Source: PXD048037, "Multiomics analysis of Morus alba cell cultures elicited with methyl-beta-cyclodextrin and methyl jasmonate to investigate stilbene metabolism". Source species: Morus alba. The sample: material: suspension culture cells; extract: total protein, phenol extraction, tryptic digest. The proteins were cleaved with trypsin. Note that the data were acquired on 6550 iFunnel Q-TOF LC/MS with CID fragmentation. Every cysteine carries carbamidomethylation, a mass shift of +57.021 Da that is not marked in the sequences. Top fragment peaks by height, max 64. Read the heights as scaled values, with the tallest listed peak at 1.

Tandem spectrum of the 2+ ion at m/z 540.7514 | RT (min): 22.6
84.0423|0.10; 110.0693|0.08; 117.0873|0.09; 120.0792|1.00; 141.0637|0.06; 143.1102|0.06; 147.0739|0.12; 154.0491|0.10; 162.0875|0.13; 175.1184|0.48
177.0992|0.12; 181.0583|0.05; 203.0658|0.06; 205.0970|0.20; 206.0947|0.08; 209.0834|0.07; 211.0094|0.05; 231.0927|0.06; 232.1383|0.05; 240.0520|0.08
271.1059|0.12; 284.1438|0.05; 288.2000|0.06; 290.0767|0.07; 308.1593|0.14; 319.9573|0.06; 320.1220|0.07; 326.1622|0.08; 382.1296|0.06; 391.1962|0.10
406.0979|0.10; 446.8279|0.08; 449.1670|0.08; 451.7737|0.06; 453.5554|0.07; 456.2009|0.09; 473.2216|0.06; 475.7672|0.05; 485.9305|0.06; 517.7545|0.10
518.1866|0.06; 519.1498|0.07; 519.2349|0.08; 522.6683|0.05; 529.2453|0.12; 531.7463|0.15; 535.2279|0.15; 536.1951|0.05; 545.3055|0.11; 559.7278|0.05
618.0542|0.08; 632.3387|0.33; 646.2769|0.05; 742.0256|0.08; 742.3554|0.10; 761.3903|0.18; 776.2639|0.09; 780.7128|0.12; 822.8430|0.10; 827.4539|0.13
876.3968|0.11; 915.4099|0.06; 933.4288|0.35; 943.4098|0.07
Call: FGDESEQLR
Match probability: 80%
Could also be: FGDESEQIR 15%
I/L variants: identical fragment masses.
Precursor neutral mass: 1079.488 Da
Matched peaks (top candidate):
m/z 120.0792: immonium F
m/z 175.1184: y1
m/z 177.0992: a2
m/z 205.0970: b2
m/z 288.2000: y2
m/z 308.1593: y5-NH3++
m/z 320.1220: b3
m/z 449.1670: b4
m/z 518.1866: b5-H2O
m/z 531.7463: prec-H2O++
m/z 536.1951: b5
m/z 545.3055: y4
m/z 632.3387: y5
m/z 761.3903: y6
m/z 776.2639: b7-NH3
m/z 876.3968: y7
m/z 915.4099: y8-H2O
m/z 933.4288: y8